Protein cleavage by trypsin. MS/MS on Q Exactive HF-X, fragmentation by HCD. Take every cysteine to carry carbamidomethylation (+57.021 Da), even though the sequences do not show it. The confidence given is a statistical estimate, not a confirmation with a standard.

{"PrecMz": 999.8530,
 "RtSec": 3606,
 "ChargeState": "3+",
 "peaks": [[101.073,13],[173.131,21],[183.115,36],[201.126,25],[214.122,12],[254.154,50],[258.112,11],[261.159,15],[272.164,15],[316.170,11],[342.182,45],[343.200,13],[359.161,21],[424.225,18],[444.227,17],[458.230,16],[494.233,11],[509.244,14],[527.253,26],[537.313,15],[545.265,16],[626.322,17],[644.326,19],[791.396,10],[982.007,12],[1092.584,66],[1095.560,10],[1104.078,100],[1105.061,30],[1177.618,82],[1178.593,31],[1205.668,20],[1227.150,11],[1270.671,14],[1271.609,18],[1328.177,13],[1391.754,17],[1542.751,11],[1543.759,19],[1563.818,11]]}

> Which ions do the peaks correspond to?
101.073,imm. Q
173.131,a(2)
183.115,b(2)-H2O
201.126,b(2)
254.154,b(3)-H2O
258.112,int. AAD
261.159,y(2)
272.164,b(3)
316.170,int. PFA
343.200,b(4)
359.161,int. TAAD
424.225,y(3)
444.227,int. PFAQ
458.230,b(5)
527.253,b(6)-H2O
537.313,y(4)
545.265,b(6)
626.322,b(7)-H2O
644.326,b(7)
791.396,b(8)
982.007,y(17)++
1092.584,y(9)
1095.560,y(19)-NH3++
1104.078,y(19)++
1177.618,y(20)++
1205.668,y(10)
1227.150,y(21)++
1270.671,y(22)++
1328.177,y(23)++
1391.754,y(11)
1563.818,y(13)

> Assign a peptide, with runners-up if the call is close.
VTAADSVFPFAQAETAWLPNKTDIYNK
Chance of being right: 99%

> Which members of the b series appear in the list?
b2, b3, b4, b5, b6, b7 and b8.

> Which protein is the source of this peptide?
Alpha-ketoacid dehydrogenase subunit beta (pdhB, A0A1D2LSI4, Brochothrix thermosphacta), residues 292 to 318.